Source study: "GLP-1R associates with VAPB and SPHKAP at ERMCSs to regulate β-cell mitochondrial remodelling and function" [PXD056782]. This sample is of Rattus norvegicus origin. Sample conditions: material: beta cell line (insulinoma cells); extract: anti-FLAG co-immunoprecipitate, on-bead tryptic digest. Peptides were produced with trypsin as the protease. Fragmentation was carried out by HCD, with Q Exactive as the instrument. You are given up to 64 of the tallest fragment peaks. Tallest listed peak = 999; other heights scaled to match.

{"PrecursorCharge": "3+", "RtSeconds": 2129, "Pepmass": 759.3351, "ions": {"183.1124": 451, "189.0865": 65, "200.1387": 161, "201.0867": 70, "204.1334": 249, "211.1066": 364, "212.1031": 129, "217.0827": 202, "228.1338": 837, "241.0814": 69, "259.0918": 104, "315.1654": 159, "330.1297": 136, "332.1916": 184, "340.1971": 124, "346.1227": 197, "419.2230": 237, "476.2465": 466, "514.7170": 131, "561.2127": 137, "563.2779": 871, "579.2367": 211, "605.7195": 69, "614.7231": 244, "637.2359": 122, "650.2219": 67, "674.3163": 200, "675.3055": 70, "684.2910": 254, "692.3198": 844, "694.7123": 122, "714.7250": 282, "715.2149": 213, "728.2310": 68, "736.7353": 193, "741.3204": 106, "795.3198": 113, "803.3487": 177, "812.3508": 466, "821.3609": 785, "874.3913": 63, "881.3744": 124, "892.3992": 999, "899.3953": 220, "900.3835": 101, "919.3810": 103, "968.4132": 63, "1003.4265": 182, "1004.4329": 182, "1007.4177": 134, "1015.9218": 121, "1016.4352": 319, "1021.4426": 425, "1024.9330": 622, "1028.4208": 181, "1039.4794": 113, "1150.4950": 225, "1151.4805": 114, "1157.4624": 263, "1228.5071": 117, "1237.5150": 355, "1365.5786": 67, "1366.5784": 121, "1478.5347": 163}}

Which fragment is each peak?
- y2 +GK, 204.1334
- y3 +Q, 332.1916
- y4 +S, 419.2230
- y5 +G, 476.2465
- y6 +S, 563.2779
- y7 +E, 692.3198
- y8 +E, 821.3609
- y9 +A, 892.3992
- y10 +E, 1021.4426
- y12 +SE, 1237.5150
- y14 +GA, 1365.5786
- y18^2, 919.3810
- y20^2 +PN, 1024.9330
- b2 +LN, 228.1338
- b10, 1039.4794
- y3-NH3, 315.1654
- y8-H2O, 803.3487
- y9-H2O, 874.3913
- y10-H2O, 1003.4265
- y20-H2O^2, 1015.9218
- b2-NH3, 211.1066
- b13-H2O, 1366.5784
- b13-NH3^2, 684.2910
- b20-NH3^2, 1028.4208
- a2, 200.1387
- int SE-CO, 189.0865
- int EA, 201.0867
- int NP, 212.1031
- int SE, 217.0827
- int EE-H2O, 241.0814
- int EE, 259.0918
- int EEA, 330.1297
- int PNK, 340.1971
- int SEE, 346.1227
- y10-H2O isotope, 1004.4329

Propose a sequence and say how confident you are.
1. LNPNKDNDGASEEAEESGSQGK 0.99

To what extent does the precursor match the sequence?
The calculated m/z is 759.3352, so the error is -0.1 ppm.